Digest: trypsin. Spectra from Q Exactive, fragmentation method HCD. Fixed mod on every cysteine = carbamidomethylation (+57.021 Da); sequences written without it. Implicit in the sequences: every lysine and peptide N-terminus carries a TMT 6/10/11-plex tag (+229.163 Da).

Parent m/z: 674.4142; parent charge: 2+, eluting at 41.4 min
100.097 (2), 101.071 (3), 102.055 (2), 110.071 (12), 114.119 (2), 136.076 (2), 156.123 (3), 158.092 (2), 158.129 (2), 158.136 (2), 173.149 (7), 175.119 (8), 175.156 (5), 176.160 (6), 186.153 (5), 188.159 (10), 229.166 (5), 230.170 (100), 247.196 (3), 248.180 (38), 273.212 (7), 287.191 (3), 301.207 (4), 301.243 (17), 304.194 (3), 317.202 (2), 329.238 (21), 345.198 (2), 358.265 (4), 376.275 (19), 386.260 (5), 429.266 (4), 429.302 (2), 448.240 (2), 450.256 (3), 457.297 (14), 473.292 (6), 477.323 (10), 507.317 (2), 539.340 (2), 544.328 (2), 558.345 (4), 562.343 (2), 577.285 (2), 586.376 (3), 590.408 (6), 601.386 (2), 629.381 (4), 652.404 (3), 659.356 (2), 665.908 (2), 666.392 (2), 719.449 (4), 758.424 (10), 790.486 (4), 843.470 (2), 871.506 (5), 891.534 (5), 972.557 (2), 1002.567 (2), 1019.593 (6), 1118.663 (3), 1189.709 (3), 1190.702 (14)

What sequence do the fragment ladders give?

Precursor (2+) at m/z 674.4142: neutral mass 1346.814 Da.

The y series is read from the C-terminus and starts from water plus a proton (19.018):
y1 376.275: +357.257 = K(+229.16)
y2 477.323: +101.048 = T
y3 590.408: +113.085 = L/I
y4 719.449: +129.041 = E
y5 790.486: +71.037 = A
y6 891.534: +101.048 = T
y7 1019.593: +128.059 = Q
Last y ion to whole peptide (MH+): 328.23 = V with the terminal +229.16

b ladder as read from the N-terminus, with a proton (1.007) as the base:
b1 329.238: +328.231 = V with the terminal +229.16
b2 457.297: +128.059 = Q
b3 558.345: +101.048 = T
b4 629.381: +71.036 = A
b5 758.424: +129.043 = E
b6 871.506: +113.082 = L/I
b7 972.557: +101.051 = T
MH+ less water exceeds the last b ion by 357.25, corresponding to K(+229.16)

It matches VQTAELTK, which is 1346.818 Da by calculation. These steps cannot tell L from I.

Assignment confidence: near certain, 99%
Fragment matches: {"230.17": "tag ion", "329.24": "b1", "376.28": "y1", "301.24": "a1", "457.30": "b2", "477.32": "y2", "758.42": "b5", "590.41": "y3", "1019.59": "y7", "891.53": "y6", "871.51": "b6", "719.45": "y4", "629.38": "b4", "790.49": "y5", "558.35": "b3", "358.27": "y1-H2O", "101.07": "imm. Q", "665.91": "prec-NH3^2", "1002.57": "y7-NH3", "972.56": "b7", "429.30": "a2", "102.06": "imm. E", "601.39": "a4"}